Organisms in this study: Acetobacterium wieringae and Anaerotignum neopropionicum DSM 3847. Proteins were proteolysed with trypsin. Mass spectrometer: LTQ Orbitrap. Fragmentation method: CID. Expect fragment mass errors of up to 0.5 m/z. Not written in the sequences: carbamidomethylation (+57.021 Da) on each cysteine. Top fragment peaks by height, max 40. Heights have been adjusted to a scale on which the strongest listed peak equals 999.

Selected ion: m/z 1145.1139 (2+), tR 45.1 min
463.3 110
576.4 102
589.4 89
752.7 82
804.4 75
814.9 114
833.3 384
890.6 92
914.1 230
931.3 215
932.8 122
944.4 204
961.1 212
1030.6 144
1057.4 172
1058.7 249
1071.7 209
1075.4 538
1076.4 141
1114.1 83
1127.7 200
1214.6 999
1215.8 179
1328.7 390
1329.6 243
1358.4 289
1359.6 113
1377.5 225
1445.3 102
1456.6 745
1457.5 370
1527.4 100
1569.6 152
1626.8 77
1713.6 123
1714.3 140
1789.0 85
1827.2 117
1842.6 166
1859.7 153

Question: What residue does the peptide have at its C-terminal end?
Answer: Lysine (K)

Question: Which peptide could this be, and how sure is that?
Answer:
  AYDILSGIGANPSVSDVEAGLIK - 90%

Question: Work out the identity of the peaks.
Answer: b4 463.3, b5 576.4, b8 833.3, y19(2+) or y9-NH3 914.1, y9 931.3, b10 961.1, y10 1030.6, b11-H2O 1057.4, b11 1075.4, b11 iso1 1076.4, y12 1214.6, y12 iso1 1215.8, y13 1328.7, y13 iso1 1329.6, b14 1358.4, b14 iso1 1359.6, b15 1445.3, y15 1456.6, y15 iso1 1457.5, y16 1569.6, y17 1626.8, y18 1713.6, b19-NH3 1842.6, b19 1859.7

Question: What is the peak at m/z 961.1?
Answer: The peak at m/z 961.1 comes from b10, that is, the first 10 residues (AYDILSGIGA), charge 1+.

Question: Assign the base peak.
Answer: The identity of the m/z 1214.6 peak is y12: the last 12 residues (PSVSDVEAGLIK), charge 1+.

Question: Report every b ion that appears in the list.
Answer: b4, b5, b8, b10, b11, b14, b15 and b19.